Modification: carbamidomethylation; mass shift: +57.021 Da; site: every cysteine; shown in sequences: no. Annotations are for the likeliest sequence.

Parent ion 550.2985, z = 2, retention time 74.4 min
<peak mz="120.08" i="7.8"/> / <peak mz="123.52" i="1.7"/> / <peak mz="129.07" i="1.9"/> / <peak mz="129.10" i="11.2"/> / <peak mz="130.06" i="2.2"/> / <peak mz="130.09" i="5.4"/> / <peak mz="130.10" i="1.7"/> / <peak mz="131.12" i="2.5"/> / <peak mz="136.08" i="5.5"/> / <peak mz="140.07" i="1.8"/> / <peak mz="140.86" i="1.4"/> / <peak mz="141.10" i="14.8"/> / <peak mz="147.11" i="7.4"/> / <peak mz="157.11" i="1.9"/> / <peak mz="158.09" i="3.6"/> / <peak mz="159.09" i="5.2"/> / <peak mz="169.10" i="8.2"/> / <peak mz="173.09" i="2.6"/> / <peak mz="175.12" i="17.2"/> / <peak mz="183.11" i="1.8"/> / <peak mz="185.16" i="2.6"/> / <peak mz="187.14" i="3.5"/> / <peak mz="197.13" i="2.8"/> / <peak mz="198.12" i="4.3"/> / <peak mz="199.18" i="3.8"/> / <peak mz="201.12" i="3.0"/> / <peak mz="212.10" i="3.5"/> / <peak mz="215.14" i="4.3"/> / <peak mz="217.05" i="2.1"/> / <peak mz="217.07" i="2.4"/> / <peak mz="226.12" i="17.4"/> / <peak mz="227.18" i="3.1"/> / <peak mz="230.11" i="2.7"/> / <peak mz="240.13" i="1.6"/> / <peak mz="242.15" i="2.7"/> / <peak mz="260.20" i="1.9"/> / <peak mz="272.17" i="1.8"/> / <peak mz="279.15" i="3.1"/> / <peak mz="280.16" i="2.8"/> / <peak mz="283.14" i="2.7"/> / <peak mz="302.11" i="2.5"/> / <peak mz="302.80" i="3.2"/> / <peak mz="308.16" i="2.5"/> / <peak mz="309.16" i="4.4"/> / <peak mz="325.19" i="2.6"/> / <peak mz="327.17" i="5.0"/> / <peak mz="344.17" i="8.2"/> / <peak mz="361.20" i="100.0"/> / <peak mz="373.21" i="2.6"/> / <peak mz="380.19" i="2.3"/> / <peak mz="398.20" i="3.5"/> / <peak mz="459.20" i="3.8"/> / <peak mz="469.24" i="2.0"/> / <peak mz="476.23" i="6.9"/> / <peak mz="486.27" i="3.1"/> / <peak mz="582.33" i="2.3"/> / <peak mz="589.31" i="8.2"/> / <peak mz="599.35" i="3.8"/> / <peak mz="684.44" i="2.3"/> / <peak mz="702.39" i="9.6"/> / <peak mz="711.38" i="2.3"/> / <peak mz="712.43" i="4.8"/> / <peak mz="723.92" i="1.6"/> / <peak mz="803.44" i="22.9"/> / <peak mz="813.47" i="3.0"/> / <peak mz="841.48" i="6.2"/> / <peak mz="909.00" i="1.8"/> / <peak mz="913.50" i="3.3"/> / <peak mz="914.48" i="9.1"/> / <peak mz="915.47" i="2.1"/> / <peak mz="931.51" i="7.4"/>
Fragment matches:
y1 +R: 175.12
y2 +W: 361.20
y3 +D: 476.23
y4 +I: 589.31
y5 +L: 702.39
y6 +T: 803.44
y7 +Q: 931.51
b2 +AP: 169.10
b4 +QT: 398.20
y1-18: 157.11
y1-17: 158.09
y2-17: 344.17
y3-17: 459.20
y7-18: 913.50
y7-17: 914.48
b3-18: 279.15
b4-18: 380.19
a2: 141.10
TL-28 internal: 187.14
TL-18 internal: 197.13
PQ-28 internal: 198.12
LI-28 internal: 199.18
QT-18 internal: 212.10
TL internal: 215.14
PQ internal: 226.12
LI internal: 227.18
QT internal: 230.11
DW internal: 302.11
PQT-18 internal: 309.16
PQT internal: 327.17
Imm-W: 159.09
Suggested sequence: APQTLIDWR - 99%
Molecular formula: C50H78N14O14 | Monoisotopic mass: 1098.5822 Da | Intensity explained: 70% | Bond coverage: 7 of 8 | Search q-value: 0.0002 | From protein: Xaa-Pro aminopeptidase (pepP, B4F0P2) | Protein positions: 156-164 | Taxon: Proteus mirabilis | Measured neutral mass: 1098.582 Da | Order not shown by the fragments: A1-P2

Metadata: The study's record names Candida albicans and Proteus mirabilis HI4320. Sample conditions: strain: HI4320; medium: KBM cell culture medium; treatment: none (unconditioned medium); time: 5 h. enzyme=trypsin. Tandem mass spectra were obtained on Q Exactive HF.